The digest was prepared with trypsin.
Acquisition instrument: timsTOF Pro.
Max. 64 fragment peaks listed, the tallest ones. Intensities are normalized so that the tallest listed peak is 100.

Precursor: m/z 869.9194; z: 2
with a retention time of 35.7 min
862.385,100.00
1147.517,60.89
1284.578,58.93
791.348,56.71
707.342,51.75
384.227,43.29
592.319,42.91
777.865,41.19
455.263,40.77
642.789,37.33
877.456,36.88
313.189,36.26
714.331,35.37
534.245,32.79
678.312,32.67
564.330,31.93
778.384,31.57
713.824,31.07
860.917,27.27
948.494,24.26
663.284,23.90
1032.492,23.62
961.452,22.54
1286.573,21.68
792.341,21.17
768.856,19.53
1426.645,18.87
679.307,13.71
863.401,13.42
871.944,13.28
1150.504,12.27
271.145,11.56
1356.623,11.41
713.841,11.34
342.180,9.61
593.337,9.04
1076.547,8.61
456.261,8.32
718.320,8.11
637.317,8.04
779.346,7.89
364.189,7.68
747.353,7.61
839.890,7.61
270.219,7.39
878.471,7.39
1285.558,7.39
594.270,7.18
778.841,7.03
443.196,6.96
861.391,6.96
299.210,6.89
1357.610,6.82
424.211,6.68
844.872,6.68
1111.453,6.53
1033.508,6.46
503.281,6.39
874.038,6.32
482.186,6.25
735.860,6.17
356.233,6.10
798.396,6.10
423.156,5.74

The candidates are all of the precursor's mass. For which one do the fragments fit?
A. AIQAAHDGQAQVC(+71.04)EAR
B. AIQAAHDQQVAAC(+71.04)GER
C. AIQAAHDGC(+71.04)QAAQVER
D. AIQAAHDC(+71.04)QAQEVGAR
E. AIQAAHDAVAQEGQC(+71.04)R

AIQAAHDAVAQEGQC(+71.04)R, listed as E.

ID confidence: 99%
Identified fragments:
534.25 → y4
663.28 → y5
791.35 → y6
862.39 → y7
961.45 → y8
1032.49 → y9
1147.52 → y10
1284.58 → y11
642.79 → y11^2
678.31 → y12^2
1426.65 → y13
713.82 → y13^2
777.87 → y14^2
313.19 → b3
384.23 → b4
455.26 → b5
592.32 → b6
707.34 → b7
778.38 → b8
877.46 → b9
948.49 → b10
1076.55 → b11
768.86 → y14-18^2
860.92 → parent-18^2
861.39 → parent-17^2
714.33 → y13^2 isotope